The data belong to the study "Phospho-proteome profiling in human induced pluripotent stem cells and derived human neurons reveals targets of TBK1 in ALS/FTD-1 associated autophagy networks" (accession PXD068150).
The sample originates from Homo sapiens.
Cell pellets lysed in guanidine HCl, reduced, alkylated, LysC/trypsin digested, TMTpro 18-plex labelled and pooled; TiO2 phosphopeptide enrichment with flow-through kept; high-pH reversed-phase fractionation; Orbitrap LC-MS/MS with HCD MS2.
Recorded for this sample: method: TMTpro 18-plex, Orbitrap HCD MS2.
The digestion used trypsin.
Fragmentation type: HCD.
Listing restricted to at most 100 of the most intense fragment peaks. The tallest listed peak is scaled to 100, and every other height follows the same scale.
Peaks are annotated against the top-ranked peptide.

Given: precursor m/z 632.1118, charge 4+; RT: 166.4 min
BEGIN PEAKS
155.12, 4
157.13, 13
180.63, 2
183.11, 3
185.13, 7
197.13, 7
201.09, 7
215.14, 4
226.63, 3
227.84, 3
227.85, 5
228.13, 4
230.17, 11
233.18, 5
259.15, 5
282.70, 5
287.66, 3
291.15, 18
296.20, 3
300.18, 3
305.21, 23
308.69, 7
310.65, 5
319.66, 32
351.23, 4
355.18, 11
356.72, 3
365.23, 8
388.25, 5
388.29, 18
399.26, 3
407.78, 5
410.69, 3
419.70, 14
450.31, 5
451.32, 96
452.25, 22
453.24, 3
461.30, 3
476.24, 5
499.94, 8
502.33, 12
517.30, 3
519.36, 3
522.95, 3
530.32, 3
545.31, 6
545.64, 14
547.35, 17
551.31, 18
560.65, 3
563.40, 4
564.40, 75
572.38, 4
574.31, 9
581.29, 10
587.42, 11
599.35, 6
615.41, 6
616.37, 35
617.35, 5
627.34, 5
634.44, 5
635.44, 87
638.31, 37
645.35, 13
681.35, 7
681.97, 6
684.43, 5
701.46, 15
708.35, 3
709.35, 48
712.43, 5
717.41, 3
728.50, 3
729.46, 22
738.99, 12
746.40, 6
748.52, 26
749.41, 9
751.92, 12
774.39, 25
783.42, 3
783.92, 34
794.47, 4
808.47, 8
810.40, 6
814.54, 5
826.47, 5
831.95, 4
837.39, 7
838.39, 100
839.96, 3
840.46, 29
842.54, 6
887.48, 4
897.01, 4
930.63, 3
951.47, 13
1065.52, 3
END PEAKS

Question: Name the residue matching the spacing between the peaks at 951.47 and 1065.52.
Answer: The two peaks differ by 114.05; this matches asparagine (N), residue mass 114.04.

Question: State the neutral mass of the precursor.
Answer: It comes to 2524.418 Da, via (m/z − 1.00728) × 4.

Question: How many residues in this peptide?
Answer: 14 residues in total.

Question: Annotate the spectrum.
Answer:
y1: 451.32
y2: 564.40
y2(2+): 282.70
y3: 635.44
y4: 748.52
b1: 452.25
b2: 581.29
b3: 638.31
b4: 709.35
b5: 838.39
b6: 951.47
b7: 1065.52
b8(2+): 749.41
y6-H3PO4: 930.63
y7-H3PO4(2+): 681.97
y8-H3PO4(2+): 738.99
b2-CH4SO: 517.30
b3-CH4SO: 574.31
b4-CH4SO: 645.35
b5-CH4SO: 774.39
b6-CH4SO: 887.48
b9-H3PO4(2+): 783.92
b10-H3PO4(2+): 840.46
b11-H3PO4(2+): 897.01
a4: 681.35
a5: 810.40
int(LA-CO): 157.13
int(LA): 185.13
int(AE): 201.09
int(IN): 228.13
int(NK[+304.2071]-CO): 519.36
int(NK[+304.2071]): 547.35
int(K[+304.2071]S[+79.9663]LL): 826.47
cleaved tag: 305.21

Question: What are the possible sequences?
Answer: [+304.2071]-M[+15.9949]EGAEINK[+304.2071]S[+79.9663]LLALK[+304.2071]
Confidence in the match: 0.99